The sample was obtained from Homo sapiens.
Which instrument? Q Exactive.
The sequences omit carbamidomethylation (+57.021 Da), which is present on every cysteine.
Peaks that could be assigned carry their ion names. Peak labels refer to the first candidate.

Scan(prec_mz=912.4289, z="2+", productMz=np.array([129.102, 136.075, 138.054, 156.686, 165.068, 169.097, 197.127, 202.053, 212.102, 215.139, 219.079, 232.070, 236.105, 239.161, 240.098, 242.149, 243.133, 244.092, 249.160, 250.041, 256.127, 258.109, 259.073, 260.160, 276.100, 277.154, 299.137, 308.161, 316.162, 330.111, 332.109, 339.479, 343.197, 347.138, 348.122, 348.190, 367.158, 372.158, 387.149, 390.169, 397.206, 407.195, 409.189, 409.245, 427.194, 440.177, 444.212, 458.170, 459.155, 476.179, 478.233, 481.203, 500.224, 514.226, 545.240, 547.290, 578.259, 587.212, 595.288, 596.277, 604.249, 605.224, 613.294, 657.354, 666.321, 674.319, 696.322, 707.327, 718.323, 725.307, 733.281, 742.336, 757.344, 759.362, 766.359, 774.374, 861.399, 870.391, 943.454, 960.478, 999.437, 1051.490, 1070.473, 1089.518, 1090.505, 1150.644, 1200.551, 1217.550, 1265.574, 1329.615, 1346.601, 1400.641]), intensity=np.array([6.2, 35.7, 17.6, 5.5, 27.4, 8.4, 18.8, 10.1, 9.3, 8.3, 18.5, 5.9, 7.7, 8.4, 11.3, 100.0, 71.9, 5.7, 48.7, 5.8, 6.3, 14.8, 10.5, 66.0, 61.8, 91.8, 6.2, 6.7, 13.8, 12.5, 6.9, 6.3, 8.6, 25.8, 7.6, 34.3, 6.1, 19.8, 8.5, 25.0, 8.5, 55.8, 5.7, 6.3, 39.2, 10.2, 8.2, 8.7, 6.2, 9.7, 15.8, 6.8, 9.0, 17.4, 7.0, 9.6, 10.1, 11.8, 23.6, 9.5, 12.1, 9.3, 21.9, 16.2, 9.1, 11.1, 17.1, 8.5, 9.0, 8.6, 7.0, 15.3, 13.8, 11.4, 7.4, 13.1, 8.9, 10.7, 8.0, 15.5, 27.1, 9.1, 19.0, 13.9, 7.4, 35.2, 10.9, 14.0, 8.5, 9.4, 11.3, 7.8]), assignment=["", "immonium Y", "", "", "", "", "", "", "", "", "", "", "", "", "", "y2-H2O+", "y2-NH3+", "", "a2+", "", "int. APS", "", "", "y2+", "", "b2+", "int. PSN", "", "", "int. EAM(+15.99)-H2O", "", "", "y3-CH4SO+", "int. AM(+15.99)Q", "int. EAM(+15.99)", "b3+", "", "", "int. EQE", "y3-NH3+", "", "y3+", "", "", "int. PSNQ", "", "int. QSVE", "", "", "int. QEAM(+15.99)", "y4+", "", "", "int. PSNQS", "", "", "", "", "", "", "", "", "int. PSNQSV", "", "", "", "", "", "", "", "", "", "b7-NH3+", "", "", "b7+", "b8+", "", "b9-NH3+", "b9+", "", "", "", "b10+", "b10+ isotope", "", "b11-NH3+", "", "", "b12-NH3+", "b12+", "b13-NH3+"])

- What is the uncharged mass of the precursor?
  By the relation M = (m/z − 1.00728) × 2, M is 1822.843 Da.

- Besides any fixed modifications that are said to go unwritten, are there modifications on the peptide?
  Yes - oxidation on M14.

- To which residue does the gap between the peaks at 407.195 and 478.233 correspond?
  The spacing comes out at 71.038. That corresponds to alanine (A), residue mass 71.037.

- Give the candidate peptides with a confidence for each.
    YLAPSNQSVEQEAM(+15.99)QL 99%

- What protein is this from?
  GPN-loop GTPase 2 (GPN2, Q9H9Y4), residues 295 to 310.

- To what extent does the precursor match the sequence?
  A theoretical m/z of 912.4276 puts the error at +1.4 ppm.